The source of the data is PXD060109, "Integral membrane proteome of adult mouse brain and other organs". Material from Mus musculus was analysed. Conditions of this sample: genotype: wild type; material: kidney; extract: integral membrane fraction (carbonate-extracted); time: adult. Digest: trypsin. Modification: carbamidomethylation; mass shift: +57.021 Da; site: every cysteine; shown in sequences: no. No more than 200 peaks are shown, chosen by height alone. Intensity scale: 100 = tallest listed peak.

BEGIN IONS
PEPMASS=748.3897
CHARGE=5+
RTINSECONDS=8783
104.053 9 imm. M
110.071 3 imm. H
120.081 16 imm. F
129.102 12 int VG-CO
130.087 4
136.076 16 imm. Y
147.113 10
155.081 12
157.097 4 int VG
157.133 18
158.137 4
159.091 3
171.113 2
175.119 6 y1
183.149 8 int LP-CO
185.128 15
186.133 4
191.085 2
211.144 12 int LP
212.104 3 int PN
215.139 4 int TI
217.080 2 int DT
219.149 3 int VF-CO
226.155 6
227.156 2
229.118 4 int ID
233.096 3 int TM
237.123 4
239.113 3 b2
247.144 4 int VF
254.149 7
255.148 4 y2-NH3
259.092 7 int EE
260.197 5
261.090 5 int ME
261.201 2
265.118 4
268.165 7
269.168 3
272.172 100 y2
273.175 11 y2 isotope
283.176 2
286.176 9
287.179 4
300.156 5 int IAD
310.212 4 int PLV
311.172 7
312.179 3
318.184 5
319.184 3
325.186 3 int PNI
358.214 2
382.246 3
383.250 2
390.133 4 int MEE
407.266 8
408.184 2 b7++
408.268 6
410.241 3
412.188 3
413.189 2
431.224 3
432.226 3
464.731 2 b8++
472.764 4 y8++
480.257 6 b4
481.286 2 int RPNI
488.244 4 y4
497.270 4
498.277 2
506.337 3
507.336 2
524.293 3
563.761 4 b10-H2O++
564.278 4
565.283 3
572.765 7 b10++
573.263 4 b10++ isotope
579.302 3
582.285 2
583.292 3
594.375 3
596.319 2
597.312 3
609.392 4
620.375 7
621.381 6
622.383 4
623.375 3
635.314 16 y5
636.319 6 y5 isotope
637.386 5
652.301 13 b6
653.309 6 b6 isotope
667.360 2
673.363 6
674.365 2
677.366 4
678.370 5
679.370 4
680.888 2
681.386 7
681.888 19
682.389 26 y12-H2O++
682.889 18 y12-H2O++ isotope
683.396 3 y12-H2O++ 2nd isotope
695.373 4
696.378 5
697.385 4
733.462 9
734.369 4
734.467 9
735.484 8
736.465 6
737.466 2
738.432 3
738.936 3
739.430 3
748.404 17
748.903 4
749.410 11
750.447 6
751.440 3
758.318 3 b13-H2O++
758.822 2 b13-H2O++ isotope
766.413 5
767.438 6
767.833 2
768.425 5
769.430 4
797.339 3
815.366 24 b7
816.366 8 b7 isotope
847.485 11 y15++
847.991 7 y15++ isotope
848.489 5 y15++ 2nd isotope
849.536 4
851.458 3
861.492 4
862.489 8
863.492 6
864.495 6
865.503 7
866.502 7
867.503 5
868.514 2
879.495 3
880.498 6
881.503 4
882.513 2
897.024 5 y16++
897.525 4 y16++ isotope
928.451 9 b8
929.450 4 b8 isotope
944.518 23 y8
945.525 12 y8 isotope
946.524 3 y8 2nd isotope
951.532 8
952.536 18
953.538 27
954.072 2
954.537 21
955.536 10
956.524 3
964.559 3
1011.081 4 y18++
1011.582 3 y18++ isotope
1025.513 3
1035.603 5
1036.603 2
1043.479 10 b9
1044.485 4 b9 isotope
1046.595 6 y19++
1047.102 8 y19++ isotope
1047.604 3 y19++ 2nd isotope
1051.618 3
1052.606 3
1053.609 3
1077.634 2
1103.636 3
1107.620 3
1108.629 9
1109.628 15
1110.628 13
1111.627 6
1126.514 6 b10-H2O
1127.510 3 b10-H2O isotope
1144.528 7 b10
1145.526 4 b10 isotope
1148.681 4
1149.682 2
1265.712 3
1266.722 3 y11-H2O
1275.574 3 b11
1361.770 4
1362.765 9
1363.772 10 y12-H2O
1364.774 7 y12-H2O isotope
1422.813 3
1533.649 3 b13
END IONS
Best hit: HTIQGDYIDTMEEIADLVGVRPNILPLVFTDPR (prob. 99%)
PTMs: none; Elemental formula: C167H265N43O52S; Monoisotopic mass: 3736.9134 Da; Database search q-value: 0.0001; Protein: Flavin-containing monooxygenase 5 (Fmo5, P97872); Organism: Mus musculus; Neutral mass: 3736.912 Da; Stretches of unproven order: H1-T2, I3-Q4, G5-D6, D16-L17, G19-L25, P26-V28, T30-D31
Further peaks fit a co-eluting peptide: ALTYFVALPGVGVSMLNVFLK (3+), giving 147.113 [y1]; 185.128 [b2]; 260.197 [y2]; 286.176 [b3]; 407.266 [y3]; 620.375 [y5]; 695.373 [b6]; 733.462 [y6]; 766.413 [b7]; 864.495 [y7]; 879.495 [b8]; 951.532 [y8]; 1107.620 [y10]